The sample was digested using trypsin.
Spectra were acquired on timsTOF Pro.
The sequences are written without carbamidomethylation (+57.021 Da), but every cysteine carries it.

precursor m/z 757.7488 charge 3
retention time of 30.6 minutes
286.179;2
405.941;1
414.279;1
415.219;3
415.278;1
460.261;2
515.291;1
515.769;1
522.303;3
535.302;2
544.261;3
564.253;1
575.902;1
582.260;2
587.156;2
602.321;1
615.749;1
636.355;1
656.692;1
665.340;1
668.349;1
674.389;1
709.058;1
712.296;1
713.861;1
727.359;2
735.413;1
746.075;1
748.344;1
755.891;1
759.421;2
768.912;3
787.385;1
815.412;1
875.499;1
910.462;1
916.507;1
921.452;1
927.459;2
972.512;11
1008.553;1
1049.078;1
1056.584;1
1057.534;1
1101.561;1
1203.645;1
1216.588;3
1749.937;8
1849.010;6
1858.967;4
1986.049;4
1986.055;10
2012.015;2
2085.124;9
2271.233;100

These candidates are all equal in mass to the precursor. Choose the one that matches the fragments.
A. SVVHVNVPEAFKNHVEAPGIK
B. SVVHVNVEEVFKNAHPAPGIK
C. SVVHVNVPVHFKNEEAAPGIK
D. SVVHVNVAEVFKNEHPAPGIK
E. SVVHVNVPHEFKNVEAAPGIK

Option C. Matched b and y ion counts: 11 for A, 11 for B, 14 for C, 11 for D and 11 for E.

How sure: firm
Identified fragments: 286.179 is b3 | 414.279 is y4 | 522.303 is b5 | 602.321 is y11 2+ | 636.355 is b6 | 668.349 is y7-NH3 | 735.413 is b7 | 768.912 is y14 2+ | 910.462 is y9-H2O | 916.507 is y17-NH3 2+ | 1056.584 is y10 | 1203.645 is y11 | 1749.937 is y16 | 1849.010 is y17 | 1986.055 is y18 | 2012.015 is b19 | 2085.124 is y19 | 2271.233 is precursor
Looks chimeric with: VSLDEPGSGTIVDAR, 2+, precursor 758.38. Ions: 415.219 is b4 | 544.261 is b5 | 674.389 is y6 | 972.512 is y10 | 1101.561 is y11 | 1216.588 is y12